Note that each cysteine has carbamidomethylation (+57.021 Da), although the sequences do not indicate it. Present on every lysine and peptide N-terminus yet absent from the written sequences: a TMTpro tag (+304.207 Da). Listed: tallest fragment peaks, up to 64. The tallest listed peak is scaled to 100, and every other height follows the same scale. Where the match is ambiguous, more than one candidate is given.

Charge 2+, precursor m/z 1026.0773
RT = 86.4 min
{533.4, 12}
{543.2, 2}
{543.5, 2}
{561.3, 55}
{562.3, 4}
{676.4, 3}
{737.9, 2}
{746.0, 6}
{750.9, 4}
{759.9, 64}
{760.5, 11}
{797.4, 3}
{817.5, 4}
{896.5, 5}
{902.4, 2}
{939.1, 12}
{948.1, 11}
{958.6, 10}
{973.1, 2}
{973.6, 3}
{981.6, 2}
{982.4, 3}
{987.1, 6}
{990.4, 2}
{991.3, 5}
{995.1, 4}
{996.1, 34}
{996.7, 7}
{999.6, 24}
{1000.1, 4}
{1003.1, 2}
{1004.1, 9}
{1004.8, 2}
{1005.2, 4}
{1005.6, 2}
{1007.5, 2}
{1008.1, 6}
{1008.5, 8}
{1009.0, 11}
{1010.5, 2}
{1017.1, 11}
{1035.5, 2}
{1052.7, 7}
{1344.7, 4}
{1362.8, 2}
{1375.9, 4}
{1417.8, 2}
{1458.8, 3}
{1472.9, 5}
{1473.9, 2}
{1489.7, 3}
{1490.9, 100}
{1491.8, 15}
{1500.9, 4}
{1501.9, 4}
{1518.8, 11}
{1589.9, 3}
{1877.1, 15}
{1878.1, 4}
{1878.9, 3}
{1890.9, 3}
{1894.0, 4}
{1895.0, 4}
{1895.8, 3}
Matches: {"LDTYVRPLLDVSAER": "confident, 99%"}
Chemical formula: C85[13C]7H152N22[15N]2O28 | Theoretical neutral mass: 2050.1383 Da | Explained intensity: 66% | Bonds covered: 11 of 14 | From protein: Fructose-bisphosphate aldolase (KY5_4254, A0A291QCC4) | Location: 102-116 | Protein's organism: Streptomyces formicae | Neutral mass: 2050.140 Da
Peaks accounted for: b2 533.4 | y5 561.3 | y5+i 562.3 | y6 676.4 | b10^2 746.0 | y13^2 759.9 | b4 797.4 | y14^2 817.5 | b5 896.5 | y8 902.4 | b14^2 939.1 | y9-H2O 981.6 | y9 999.6 | precursor-H2O^2 1017.1 | b6-NH3 1035.5 | b6 1052.7 | b9 1375.9 | y12 1417.8 | b10-H2O 1472.9 | b10 1490.9 | b10+i 1491.8 | y13-H2O 1500.9 | y13 1518.8 | b11 1589.9 | b14 1877.1 | b14+i 1878.1

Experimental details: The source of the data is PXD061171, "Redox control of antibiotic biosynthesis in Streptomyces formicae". The origin of the sample is Streptomyces formicae. The sample: material: whole-cell biomass; medium: SFM agar; time: 5 days growth. The protease used was trypsin. Acquisition details: instrument Orbitrap Eclipse, fragmentation CID. Fragment m/z values are accurate only to about 0.5.